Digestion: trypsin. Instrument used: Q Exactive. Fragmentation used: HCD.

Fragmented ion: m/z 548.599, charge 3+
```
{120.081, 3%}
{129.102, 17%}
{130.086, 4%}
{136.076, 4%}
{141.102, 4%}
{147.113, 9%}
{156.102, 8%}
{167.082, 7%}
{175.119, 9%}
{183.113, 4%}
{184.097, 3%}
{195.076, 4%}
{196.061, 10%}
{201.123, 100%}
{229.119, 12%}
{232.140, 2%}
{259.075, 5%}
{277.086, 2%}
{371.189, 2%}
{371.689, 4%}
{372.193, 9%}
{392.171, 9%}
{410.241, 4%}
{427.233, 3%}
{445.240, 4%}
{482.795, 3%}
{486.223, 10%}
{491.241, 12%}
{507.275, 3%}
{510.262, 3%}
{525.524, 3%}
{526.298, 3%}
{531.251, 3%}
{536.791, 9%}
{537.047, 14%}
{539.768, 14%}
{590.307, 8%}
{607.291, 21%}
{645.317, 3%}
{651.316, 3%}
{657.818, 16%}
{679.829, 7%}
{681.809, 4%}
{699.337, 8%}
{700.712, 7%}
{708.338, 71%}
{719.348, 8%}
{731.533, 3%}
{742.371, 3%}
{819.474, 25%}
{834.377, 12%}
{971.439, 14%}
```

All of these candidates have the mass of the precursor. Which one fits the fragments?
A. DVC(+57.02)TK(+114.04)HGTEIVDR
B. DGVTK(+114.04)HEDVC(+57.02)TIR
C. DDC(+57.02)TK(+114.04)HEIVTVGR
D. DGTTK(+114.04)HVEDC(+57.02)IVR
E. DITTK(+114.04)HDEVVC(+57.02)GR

It's E: DITTK(+114.04)HDEVVC(+57.02)GR.

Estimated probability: 99%
Assignments:
175.119  y1+
201.123  a2+
229.119  b2+
232.140  y2+
392.171  y3+
427.233  int. TTK(+114.04)-H2O
445.240  int. TTK(+114.04)
486.223  y8++
491.241  y4+
590.307  y5+
607.291  y9++
657.818  y10++
699.337  y11-H2O++
708.338  y11++
719.348  y6+
834.377  y7+
971.439  y8+